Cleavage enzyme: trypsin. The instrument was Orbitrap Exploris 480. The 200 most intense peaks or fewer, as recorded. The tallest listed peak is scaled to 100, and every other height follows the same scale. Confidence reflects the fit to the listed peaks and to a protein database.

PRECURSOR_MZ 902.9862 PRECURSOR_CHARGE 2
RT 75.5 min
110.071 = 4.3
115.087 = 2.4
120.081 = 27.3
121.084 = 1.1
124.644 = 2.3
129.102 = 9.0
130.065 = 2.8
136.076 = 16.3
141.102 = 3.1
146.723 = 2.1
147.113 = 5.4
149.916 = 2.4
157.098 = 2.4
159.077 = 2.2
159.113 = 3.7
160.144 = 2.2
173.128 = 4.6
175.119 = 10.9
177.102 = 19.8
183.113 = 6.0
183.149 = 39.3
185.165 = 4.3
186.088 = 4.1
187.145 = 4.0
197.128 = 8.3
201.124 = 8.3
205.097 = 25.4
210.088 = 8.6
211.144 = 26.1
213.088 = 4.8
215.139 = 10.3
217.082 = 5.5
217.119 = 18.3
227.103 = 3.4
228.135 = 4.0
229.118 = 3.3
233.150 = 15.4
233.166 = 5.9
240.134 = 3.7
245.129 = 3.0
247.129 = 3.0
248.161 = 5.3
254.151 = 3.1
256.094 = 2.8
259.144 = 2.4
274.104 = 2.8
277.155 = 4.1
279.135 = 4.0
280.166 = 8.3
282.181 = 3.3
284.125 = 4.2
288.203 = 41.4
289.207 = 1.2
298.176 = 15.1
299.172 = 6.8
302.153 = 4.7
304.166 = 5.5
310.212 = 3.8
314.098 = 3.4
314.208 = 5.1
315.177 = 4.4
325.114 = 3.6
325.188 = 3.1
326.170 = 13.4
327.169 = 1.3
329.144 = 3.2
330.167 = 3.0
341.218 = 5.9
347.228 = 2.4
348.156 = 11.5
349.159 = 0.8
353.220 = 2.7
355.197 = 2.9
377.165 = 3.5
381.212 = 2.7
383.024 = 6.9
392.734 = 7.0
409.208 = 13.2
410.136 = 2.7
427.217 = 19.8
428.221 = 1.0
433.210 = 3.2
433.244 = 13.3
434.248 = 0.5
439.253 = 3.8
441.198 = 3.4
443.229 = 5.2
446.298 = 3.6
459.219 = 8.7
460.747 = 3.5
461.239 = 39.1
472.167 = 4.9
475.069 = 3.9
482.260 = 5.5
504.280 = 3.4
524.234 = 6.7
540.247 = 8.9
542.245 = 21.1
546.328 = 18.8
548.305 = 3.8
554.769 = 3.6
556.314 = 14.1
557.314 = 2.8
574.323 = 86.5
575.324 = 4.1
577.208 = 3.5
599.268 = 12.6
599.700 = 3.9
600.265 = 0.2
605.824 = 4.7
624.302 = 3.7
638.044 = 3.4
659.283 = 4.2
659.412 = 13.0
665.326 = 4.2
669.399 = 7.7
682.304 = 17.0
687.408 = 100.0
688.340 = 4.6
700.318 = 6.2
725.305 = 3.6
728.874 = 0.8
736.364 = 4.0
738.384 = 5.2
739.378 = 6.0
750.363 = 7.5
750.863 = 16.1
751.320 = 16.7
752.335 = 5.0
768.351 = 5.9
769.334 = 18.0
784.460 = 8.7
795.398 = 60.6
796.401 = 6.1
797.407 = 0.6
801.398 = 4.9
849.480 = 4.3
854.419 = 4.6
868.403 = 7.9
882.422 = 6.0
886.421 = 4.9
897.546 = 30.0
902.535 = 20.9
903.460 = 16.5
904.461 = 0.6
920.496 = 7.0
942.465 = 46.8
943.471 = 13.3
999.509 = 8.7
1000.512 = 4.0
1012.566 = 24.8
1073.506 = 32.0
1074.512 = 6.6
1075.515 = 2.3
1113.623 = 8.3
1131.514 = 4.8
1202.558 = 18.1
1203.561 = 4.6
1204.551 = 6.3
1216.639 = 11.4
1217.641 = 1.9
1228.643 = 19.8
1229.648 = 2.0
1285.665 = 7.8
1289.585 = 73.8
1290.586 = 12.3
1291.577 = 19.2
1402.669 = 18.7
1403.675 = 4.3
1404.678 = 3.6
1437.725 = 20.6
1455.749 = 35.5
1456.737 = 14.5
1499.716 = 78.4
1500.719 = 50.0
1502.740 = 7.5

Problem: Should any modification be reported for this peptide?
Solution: The answer is no.

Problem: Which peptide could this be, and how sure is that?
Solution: IPSYILPIDTDGTSVLT
Reliability: confident, 99%

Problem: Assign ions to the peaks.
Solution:
Imm-Y	136.076
a2+	183.149
b2+	211.144
y2-H2O+	215.139
y2+	233.150
TDG-H2O internal	256.094
TDG internal	274.104
b3-H2O+	280.166
b3+	298.176
y3-H2O+	314.208
PID internal	326.170
IDT internal	330.167
PSY internal	348.156
PSY internal isotope	349.159
PIDT internal	427.217
PIDT internal isotope	428.221
a4+	433.244
a4+ isotope	434.248
LPID internal	439.253
b4-H2O+	443.229
b4+	461.239
PIDTD internal	542.245
a5+	546.328
b5-H2O+	556.314
b5-H2O+ isotope	557.314
b5+	574.323
b5+ isotope	575.324
PIDTDG internal	599.268
a6+	659.412
b6-H2O+	669.399
b6+	687.408
b7+	784.460
b8+	897.546
b9+	1012.566
b10+	1113.623
b11+	1228.643
b11+ isotope	1229.648
b12+	1285.665
b14-H2O+	1455.749

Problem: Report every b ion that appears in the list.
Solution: b2, b3, b4, b5, b6, b7, b8, b9, b10, b11 and b12.

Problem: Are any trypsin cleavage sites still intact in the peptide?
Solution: There are none.

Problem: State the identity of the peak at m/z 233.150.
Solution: Peak m/z 233.150 -> y2+: the last 2 residues (LT), charge 1+.

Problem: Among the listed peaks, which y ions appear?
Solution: y2.